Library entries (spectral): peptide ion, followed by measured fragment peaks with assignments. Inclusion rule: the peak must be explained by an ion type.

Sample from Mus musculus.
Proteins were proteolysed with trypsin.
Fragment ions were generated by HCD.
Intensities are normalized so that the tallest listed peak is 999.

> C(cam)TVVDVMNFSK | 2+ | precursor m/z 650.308
104.053	21	M immonium
120.081	117	F immonium
129.102	122	y1-H2O
130.086	53	y1-NH3
133.043	353	a1
147.113	104	y1
171.149	91	int. VV-CO
173.128	96	int. TV-CO
183.113	22	int. TV-H2O
187.108	65	int. VD-CO
199.144	47	int. VV
201.124	105	int. TV
215.102	76	int. VD
216.134	60	y2-H2O
234.090	752	a2
234.124	42	int. NF-CO
234.145	256	y2
244.075	999	b2-H2O
246.091	162	int. MN
262.085	712	b2
262.118	89	int. NF
314.171	247	int. VVD
333.159	87	a3
343.143	818	b3-H2O
345.159	82	int. VMN
346.143	65	int. DVM
349.150	23	int. NFS
361.153	417	b3
381.213	281	y3
393.158	58	int. MNF
413.240	70	int. VVDV
442.211	27	b4-H2O
445.212	47	int. VDVM
460.186	113	int. DVMN
460.221	71	b4
478.229	63	y4-NH3
495.256	348	y4
557.239	60	b5-H2O
575.248	26	b5
609.271	51	y5-NH3
626.296	396	y5
641.300	36	precursor-H2O++
656.307	22	b6-H2O
725.365	304	y6
822.379	20	y7-H2O
823.371	23	y7-NH3
840.391	643	y7
921.449	22	y8-H2O
922.434	54	y8-NH3
939.460	671	y8
1021.499	20	y9-NH3
1038.528	395	y9
1139.575	66	y10
Confidence: 99%

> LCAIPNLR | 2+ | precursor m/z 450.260
158.092	12	y1-NH3
175.119	149	y1
183.149	38	int. IP-CO
189.106	294	a2
211.144	12	int. IP
212.103	82	int. PN
217.100	451	b2
228.134	12	int. NL
250.153	77	y4++
270.125	12	b3-H2O
271.176	11	y2-NH3
288.137	383	b3
288.203	15	y2
325.186	36	int. IPN
385.219	15	y3-NH3
402.246	13	y3
482.272	157	y4-NH3
499.299	999	y4
612.382	91	y5
683.420	464	y6
786.429	275	y7
Confidence: 99%

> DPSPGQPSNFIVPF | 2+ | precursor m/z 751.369
101.071	30	Q immonium
120.081	100	F immonium
166.086	41	y1
185.092	14	a2
197.128	20	int. VP
213.086	16	b2
263.138	999	y2
281.123	12	int. PSN-H2O
283.139	77	int. PGQ
299.134	24	int. PSN
300.118	27	b3
362.207	35	y3
370.170	12	int. SPGQ
446.202	55	int. PSNF
467.223	32	int. PSPGQ
559.286	35	int. PSNFI
564.237	12	b6-H2O
581.265	18	int. PGQPSN
582.250	72	b6
658.354	28	int. PSNFIV
863.355	13	b9-NH3
880.377	45	b9
1010.423	16	b10-NH3
1027.444	71	b10
1123.502	12	b11-NH3
1140.531	30	b11
1222.571	12	b12-NH3
1239.597	22	b12
Confidence: 99%

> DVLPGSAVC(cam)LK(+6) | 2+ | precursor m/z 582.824
127.086	51	int. PG-CO
133.043	43	C(cam) immonium
135.122	467	y1-H2O
136.107	65	y1-NH3
143.118	89	int. AV-CO
153.133	97	y1
155.081	126	int. PG
159.076	67	int. SA
171.113	50	int. AV
183.149	54	int. LP-CO
187.108	999	a2
211.144	49	int. LP
215.103	904	b2
216.097	23	int. GSA
240.134	80	int. SAV-H2O
242.113	89	int. PGS
258.144	46	int. SAV
266.216	66	y2
274.121	26	int. C(cam)L
313.150	127	int. PGSA
328.186	54	b3
410.227	122	y8-H2O++
412.218	140	int. PGSAV
419.233	825	y8++
426.247	319	y3
475.776	52	y9++
525.316	117	y4
572.251	74	int. PGSAVC(cam)
596.354	78	y5
683.385	156	y6
740.407	387	y7
819.447	25	y8-H2O
837.459	907	y8
950.543	26	y9
Confidence: 99%